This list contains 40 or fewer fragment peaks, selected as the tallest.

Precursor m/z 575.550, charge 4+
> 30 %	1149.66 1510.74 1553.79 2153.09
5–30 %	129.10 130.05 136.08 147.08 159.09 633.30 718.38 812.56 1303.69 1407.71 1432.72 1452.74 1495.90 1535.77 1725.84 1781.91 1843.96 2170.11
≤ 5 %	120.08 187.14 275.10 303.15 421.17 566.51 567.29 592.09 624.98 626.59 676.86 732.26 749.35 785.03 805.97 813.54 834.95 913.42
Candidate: AGDKNFITAEELRRELPPDQ
Assignment confidence: 0.90
Monoisotopic mass: 2298.1604 Da
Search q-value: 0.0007
Protein: Alpha-actinin-4 (ACTN4, A5D7D1)
Assignments: y1 at 147.08; y12 at 1452.74; y13 at 1553.79; b6 at 633.30; b16 at 1843.96; b19 at 2153.09; y1-NH3 at 130.05; y13-H2O at 1535.77; imm. F at 120.08

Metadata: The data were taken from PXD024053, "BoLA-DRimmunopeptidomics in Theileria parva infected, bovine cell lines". Taxonomy: Bos taurus. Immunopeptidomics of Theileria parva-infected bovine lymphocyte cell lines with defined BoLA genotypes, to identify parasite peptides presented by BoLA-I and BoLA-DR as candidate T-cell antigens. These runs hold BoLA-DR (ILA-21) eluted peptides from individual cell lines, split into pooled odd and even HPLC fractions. Enzyme field: none; sample not digested.